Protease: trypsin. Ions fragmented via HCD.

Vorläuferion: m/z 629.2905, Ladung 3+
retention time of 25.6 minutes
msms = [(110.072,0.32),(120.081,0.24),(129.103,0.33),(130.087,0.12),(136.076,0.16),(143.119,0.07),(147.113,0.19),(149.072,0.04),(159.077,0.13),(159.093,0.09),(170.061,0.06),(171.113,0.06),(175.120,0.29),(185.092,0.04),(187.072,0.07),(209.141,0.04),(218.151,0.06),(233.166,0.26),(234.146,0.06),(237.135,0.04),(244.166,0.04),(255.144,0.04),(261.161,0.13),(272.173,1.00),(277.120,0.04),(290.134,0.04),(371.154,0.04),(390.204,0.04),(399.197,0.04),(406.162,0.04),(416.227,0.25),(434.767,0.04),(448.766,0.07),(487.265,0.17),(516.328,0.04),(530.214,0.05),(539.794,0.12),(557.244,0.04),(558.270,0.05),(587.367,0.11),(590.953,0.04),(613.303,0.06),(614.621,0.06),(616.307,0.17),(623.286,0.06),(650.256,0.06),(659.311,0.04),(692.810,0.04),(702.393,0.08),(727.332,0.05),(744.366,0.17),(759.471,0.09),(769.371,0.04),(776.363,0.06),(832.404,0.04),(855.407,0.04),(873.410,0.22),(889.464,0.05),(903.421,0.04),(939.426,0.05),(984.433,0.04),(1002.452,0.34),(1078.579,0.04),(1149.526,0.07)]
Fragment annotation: 159.08 (a2); 175.12 (y1); 187.07 (b2); 371.15 (b4-H2O); 516.33 (y4); 587.37 (y5); 590.95 (y17^3); 623.29 (precursor-H2O^3); 692.81 (y13^2); 702.39 (y6)
Candidate sequences: {"DATTIVGDGSTQDAVNKR, carrying a calcium ion in place of two protons (+37.947 Da) at an undetermined site": "low, 40%", "another sequence or form": "low, 60%"}
Neutral mass: 1884.850 Da